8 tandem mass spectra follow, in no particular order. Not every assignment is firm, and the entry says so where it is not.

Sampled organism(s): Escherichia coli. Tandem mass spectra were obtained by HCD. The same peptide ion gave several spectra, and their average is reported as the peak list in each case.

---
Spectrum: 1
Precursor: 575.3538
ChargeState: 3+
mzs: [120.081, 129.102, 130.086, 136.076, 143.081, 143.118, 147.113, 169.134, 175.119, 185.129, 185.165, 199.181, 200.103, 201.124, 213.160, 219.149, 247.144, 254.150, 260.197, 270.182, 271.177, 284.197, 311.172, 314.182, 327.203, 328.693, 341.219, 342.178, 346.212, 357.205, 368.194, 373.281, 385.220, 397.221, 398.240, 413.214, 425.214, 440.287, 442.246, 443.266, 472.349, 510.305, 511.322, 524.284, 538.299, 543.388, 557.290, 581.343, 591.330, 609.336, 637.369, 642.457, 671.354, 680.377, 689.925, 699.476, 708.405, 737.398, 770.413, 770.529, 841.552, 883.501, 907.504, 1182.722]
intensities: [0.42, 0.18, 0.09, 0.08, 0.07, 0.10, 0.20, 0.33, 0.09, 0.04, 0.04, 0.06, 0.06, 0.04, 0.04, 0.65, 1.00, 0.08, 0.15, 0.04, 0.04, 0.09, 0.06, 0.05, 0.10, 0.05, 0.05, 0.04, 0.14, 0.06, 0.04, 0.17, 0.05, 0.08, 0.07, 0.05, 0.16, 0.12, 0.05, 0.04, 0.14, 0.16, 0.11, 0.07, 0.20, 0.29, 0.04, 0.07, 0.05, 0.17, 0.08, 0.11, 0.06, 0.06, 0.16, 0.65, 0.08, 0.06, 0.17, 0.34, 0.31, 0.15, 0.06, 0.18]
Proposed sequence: VFVPVGGGGLAAGVAVLIK
Confidence in the match: 99%
Formula: C82H138N20O20
Bond coverage: 13 of 18
Organism: Escherichia coli
Peak assignments: 120.081 is immonium F | 129.102 is y1-H2O+ | 130.086 is y1-NH3+ | 143.081 is int(AA) | 147.113 is y1+ | 185.129 is int(LA) | 185.165 is int(VL-CO) | 200.103 is int(AAG) | 213.160 is int(VL) | 219.149 is a2+ | 247.144 is b2+ | 254.150 is int(PVG) | 260.197 is y2+ | 270.182 is int(VAV) | 284.197 is int(AVL) | 311.172 is int(PVGG) | 327.203 is int(GVAV) | 346.212 is b3+ | 368.194 is int(PVGGG) | 373.281 is y3+ | 425.214 is int(PVGGGG) | 443.266 is b4+ | 472.349 is y4+ | 543.388 is y5+ | 581.343 is b6-H2O+ | 642.457 is y6+ | 689.925 is y16++ | 699.476 is y7+ | 770.413 is b9+ | 841.552 is y9+ | 883.501 is b10+ | 1182.722 is y14+

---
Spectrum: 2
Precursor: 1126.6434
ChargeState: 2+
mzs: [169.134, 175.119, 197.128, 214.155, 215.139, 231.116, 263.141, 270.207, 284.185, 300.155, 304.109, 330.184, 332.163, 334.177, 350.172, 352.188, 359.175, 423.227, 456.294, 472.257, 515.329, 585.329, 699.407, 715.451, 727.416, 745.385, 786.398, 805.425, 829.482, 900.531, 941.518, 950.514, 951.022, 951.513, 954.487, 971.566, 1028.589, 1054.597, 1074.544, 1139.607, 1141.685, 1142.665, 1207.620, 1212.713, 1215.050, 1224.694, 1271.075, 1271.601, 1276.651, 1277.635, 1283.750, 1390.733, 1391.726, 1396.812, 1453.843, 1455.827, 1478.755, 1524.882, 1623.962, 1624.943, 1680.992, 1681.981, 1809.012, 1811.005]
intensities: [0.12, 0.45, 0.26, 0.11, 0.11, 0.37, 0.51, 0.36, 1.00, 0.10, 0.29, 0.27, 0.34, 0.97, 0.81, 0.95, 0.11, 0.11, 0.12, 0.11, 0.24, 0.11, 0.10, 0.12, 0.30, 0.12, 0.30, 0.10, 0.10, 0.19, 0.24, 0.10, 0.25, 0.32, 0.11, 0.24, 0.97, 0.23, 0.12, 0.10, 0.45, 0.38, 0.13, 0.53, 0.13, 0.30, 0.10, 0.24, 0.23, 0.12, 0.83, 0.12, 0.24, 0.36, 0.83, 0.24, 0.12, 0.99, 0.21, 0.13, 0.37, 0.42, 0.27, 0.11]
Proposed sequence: VMVIGAGVAGLAAIGAAN[Deamidated]SLGAIVR
Confidence in the match: 90%
Formula: C99H174N28O29S
Bond coverage: 10 of 24
Organism: Escherichia coli
Peak assignments: 175.119 is y1+ | 231.116 is b2+ | 330.184 is b3+ | 515.329 is y5+ | 699.407 is y15++ | 715.451 is y7+ | 727.416 is b8+ | 1142.665 is y12+ | 1624.943 is y18+ | 1681.981 is y19+

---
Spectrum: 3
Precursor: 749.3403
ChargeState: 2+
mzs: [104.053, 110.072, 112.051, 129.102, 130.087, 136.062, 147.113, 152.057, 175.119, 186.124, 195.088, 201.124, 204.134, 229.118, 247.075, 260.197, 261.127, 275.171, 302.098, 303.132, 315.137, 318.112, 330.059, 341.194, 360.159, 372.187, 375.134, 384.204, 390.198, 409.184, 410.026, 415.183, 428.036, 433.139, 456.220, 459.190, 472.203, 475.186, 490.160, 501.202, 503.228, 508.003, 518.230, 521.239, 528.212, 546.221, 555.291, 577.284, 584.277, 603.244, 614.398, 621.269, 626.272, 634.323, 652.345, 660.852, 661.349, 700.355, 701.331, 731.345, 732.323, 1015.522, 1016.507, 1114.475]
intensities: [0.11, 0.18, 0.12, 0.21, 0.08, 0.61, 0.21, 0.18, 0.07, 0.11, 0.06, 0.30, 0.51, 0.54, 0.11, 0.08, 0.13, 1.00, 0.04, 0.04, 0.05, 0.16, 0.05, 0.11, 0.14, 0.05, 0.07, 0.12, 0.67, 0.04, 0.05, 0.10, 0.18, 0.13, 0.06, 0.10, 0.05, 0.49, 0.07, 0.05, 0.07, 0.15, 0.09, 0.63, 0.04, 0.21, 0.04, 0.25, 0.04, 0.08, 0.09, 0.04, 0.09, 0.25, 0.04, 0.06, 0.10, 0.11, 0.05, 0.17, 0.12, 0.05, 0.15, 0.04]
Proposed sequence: VFH[Phospho]GGSGSTAQEIK
Confidence in the match: 60%
Peak assignments: 110.072 is immonium H | 129.102 is y1-H2O+ | 130.087 is y1-NH3+ | 147.113 is y1+ | 260.197 is y2+ | 546.221 is b11-H2O++ | 626.272 is y12++ | 700.355 is parent-H3PO4++ | 1016.507 is y11-H2O+

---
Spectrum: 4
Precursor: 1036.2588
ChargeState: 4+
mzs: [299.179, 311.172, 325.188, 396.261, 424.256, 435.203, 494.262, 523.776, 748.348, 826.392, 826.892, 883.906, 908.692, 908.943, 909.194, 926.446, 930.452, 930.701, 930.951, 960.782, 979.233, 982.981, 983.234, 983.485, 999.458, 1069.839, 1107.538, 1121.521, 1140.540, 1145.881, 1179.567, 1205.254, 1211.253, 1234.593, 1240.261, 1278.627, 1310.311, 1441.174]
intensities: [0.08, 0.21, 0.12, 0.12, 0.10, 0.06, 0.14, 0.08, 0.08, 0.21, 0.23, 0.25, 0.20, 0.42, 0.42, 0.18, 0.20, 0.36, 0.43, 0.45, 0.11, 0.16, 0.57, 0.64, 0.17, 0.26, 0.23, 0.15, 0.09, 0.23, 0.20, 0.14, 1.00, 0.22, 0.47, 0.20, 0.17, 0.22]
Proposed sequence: VNPLSPVDLVIDHSVTVDRFGDDEAFEENVRLEMER
Confidence in the match: 90%
Formula: C179H281N49O62S
Bond coverage: 13 of 35
Organism: Escherichia coli
Peak assignments: 311.172 is b3+ | 325.188 is int(NPL) | 396.261 is a4+ | 424.256 is b4+ | 435.203 is y3+ | 494.262 is b5-NH3+ | 523.776 is y8++ | 826.392 is y13++ | 826.892 is y13++ isotope | 883.906 is y14++ | 960.782 is y24+++ | 982.981 is y34++++ | 983.234 is y34++++ isotope | 983.485 is y34++++ 2nd isotope | 1069.839 is y27+++ | 1107.538 is y28+++ | 1121.521 is y18++ | 1145.881 is y29+++ | 1211.253 is y31+++ | 1240.261 is y32+++ | 1310.311 is y34+++

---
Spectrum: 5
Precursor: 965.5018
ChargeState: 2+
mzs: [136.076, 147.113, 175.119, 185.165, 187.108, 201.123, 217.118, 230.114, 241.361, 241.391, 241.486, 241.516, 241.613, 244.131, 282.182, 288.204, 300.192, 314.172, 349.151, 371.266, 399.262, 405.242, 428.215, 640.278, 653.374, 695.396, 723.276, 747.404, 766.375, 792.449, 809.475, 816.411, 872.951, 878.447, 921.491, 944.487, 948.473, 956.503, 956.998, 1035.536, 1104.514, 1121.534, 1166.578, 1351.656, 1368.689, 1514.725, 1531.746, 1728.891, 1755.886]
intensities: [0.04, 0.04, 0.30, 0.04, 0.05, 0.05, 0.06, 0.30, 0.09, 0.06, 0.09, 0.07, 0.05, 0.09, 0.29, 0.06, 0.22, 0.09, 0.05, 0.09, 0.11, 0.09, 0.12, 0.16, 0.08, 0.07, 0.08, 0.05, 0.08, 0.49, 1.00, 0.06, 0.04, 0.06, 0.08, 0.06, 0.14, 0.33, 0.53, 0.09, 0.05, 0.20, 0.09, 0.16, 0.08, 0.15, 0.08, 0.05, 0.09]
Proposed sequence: VSLVYGQMNEPPGNRLR
Confidence in the match: 99%
Formula: C83H136N26O25S
Bond coverage: 9 of 16
Organism: Escherichia coli
Peak assignments: 136.076 is immonium Y | 175.119 is y1+ | 187.108 is b2+ | 201.123 is int(SL) | 282.182 is b3-H2O+ | 288.204 is y2+ | 300.192 is b3+ | 349.151 is int(YGQ) | 371.266 is a4+ | 399.262 is b4+ | 695.396 is y6-NH3+ | 747.404 is b7+ | 766.375 is y13++ | 792.449 is y7-NH3+ | 809.475 is y7+ | 878.447 is b8+ | 921.491 is y8-NH3+ | 956.503 is parent-H2O++ | 956.998 is parent-NH3++ | 1035.536 is y9-NH3+ | 1104.514 is b10-NH3+ | 1121.534 is b10+ | 1166.578 is y10-NH3+ | 1351.656 is y12-NH3+ | 1368.689 is y12+ | 1514.725 is y13-NH3+ | 1531.746 is y13+ | 1755.886 is b16+

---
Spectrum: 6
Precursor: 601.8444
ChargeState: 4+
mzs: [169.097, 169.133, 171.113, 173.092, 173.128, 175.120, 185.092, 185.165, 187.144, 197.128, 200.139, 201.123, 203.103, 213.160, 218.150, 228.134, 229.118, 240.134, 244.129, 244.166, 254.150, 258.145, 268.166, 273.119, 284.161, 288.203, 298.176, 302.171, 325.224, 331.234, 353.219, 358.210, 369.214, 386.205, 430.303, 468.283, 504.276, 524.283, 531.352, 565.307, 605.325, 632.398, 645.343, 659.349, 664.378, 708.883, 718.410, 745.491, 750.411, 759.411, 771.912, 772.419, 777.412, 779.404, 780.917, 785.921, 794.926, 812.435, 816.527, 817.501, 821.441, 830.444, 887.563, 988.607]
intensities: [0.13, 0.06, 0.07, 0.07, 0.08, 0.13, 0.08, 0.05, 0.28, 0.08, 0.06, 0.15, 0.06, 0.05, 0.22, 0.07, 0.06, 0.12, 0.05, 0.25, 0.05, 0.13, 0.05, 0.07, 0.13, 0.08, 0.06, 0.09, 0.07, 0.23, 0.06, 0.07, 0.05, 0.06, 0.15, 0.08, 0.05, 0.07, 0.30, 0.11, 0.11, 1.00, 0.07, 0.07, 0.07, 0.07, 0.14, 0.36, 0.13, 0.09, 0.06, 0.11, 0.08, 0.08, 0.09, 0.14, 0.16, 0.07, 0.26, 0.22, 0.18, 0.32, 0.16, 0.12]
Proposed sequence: VGTIGHVDHGKTTLTAAITTVLAK
Confidence in the match: 99%
Formula: C106H182N30O33
Bond coverage: 13 of 23
Peak assignments: 171.113 is int(IG) | 173.092 is int(TA) | 185.092 is int(TT-H2O) | 185.165 is int(VL-CO) | 200.139 is y2-H2O+ | 201.123 is y2-NH3+ | 203.103 is int(TT) | 213.160 is int(VL) | 218.150 is y2+ | 240.134 is b3-H2O+ | 244.129 is int(TAA) | 258.145 is b3+ | 284.161 is int(TTV-H2O) | 302.171 is int(TTV) | 331.234 is y3+ | 353.219 is b4-H2O+ | 430.303 is y4+ | 531.352 is y5+ | 565.307 is b6+ | 632.398 is y6+ | 664.378 is b7+ | 708.883 is b14++ | 759.411 is b15++ | 779.404 is b8+ | 785.921 is b16-H2O++ | 794.926 is b16++ | 816.527 is y8+ | 821.441 is b17-H2O++ | 830.444 is b17++ | 887.563 is y9+ | 988.607 is y10+

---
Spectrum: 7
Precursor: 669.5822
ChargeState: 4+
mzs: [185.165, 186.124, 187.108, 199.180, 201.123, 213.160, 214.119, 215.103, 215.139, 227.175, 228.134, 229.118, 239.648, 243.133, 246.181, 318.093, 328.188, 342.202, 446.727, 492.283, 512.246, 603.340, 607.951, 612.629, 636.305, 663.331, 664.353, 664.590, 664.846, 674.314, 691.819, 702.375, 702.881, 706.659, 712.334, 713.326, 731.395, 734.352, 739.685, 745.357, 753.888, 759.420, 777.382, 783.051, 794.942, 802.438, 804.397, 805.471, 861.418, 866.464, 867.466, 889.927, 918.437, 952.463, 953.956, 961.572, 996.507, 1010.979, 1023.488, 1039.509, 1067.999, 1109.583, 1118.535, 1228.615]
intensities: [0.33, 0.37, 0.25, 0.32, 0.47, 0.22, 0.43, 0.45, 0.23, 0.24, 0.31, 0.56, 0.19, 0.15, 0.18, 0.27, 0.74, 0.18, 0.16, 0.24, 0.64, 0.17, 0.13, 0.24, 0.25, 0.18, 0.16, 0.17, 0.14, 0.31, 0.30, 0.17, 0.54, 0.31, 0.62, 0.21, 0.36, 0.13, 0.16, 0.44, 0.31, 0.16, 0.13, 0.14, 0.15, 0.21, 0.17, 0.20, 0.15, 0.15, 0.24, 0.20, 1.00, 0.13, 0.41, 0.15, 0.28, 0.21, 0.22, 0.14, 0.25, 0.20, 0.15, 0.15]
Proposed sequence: VDILVN[Deamidated]NAGGGGPKPFDMPMADFRR
Confidence in the match: 80%
Next best: VDILVNN[Deamidated]AGGGGPKPFDMPMADFRR, 15%
Organism: Escherichia coli
Peak assignments under the best match: 187.108 is a2+ | 215.103 is b2+ | 239.648 is y3++ | 328.188 is b3+ | 342.202 is int(DIL) | 446.727 is y7++ | 512.246 is y8++ | 612.629 is y17+++ | 636.305 is y18+++ | 664.353 is y5+ | 674.314 is y19+++ | 691.819 is y11++ | 777.382 is y6-H2O+ | 804.397 is y13++ | 861.418 is y15++ | 889.927 is y16++ | 918.437 is y17++ | 953.956 is y18++ | 1010.979 is y19++ | 1023.488 is y8+

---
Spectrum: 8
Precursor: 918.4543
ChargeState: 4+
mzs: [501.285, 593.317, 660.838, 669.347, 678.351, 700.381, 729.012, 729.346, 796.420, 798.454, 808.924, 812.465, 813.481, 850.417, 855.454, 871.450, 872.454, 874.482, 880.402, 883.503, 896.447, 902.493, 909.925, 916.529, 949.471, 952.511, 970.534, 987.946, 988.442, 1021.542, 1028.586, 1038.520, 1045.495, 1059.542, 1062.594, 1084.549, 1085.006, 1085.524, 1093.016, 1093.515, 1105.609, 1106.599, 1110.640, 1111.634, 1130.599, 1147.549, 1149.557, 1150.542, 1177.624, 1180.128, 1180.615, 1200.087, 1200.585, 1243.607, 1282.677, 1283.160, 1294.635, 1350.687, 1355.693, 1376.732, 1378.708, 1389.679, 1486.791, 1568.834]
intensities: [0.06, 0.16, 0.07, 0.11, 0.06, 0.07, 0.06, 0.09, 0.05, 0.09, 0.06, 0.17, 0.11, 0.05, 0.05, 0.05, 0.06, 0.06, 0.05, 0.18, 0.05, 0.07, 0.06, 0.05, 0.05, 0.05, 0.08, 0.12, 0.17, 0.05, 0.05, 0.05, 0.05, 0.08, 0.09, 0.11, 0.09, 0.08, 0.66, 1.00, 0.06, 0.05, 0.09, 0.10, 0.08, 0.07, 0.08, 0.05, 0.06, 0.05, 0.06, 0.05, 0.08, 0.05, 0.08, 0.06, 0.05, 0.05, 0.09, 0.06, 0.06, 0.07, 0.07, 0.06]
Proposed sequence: VRQDTVLASNTSTIPISELANALERPENFC[Carbamidomethyl]GMH
Confidence in the match: 90%
Formula: C155H252N46O53S2
Bond coverage: 8 of 32
Organism: Escherichia coli
Peak assignments: 593.317 is b11++ | 678.351 is b13-H2O++ | 729.012 is y19+++ | 729.346 is y19+++ isotope | 812.465 is b7+ | 813.481 is b7+ isotope | 883.503 is b8+ | 970.534 is b9+ | 987.946 is y17++ | 988.442 is y17++ isotope | 1093.016 is y19++ | 1093.515 is y19++ isotope | 1149.557 is y20++ | 1200.087 is y21++ | 1200.585 is y21++ isotope | 1243.607 is y22++ | 1355.693 is b13-H2O+ | 1486.791 is b14+